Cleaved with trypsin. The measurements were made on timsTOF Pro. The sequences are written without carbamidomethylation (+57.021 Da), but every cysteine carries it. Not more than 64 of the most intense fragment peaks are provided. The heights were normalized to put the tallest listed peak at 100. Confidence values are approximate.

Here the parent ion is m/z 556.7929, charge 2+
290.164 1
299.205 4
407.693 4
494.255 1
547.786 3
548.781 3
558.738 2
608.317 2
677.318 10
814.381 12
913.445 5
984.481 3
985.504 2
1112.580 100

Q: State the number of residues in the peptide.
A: It contains 11 residues.

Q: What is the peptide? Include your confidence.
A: KAVHGDSSGVR - 0.99

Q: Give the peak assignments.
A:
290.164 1 n/a
299.205 4 b3
407.693 4 y8++
494.255 1 n/a
547.786 3 p-H2O++
548.781 3 n/a
558.738 2 n/a
608.317 2 b6
677.318 10 y7
814.381 12 y8
913.445 5 y9
984.481 3 y10
985.504 2 n/a
1112.580 100 p

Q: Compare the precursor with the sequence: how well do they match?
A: The theoretical value, m/z 556.7940, yields a relative error of -2.0 ppm.

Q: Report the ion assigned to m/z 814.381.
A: m/z 814.381 is labelled y8, which refers to the last 8 residues (HGDSSGVR), charge 1+.

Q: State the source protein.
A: Glucokinase (CCNA_02549, A0A0H3CAT2), residues 276 to 286.

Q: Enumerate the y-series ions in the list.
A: y7, y8, y9 and y10.